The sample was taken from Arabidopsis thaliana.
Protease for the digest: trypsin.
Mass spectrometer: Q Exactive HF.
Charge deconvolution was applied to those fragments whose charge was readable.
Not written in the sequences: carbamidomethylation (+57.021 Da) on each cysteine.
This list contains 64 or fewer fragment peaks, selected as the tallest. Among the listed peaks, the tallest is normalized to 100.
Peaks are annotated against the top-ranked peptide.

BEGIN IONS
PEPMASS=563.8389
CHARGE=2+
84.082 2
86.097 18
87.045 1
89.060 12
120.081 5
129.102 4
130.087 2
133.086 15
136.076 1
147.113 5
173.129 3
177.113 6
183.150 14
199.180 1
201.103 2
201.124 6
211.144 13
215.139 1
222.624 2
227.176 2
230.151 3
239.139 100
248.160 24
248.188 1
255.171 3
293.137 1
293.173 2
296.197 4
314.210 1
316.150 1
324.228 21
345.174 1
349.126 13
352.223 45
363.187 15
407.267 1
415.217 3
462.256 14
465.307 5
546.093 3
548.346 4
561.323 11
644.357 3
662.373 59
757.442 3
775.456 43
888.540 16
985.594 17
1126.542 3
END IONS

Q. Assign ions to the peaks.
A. y1 +K 147.113; y2 +T 248.160; y3 +D 363.187; y4 +V 462.256; y5 +V 561.323; y6 +T 662.373; y7 +I 775.456; y8 +L 888.540; y9 +P 985.594; b2 +[Formyl]-LP 239.139; b3 +L 352.223; b4 +I 465.307; y1-H2O 129.102; y1-NH3 130.087; y2-H2O 230.151; y3-H2O 345.174; y6-H2O 644.357; y7-H2O 757.442; b5-H2O 548.346; a2 211.144; a3 324.228; TV-CO internal 173.129; LI-CO internal 199.180; TV internal 201.124; IT internal 215.139; LI internal 227.176; VDT internal 316.150; TVVD internal 415.217; imm K-NH3 84.082; imm L/I 86.097

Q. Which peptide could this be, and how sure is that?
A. [Formyl]-LPLITVVDTK
Certainty: strong

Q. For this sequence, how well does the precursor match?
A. Error -1.1 ppm vs. calculated m/z 563.8395.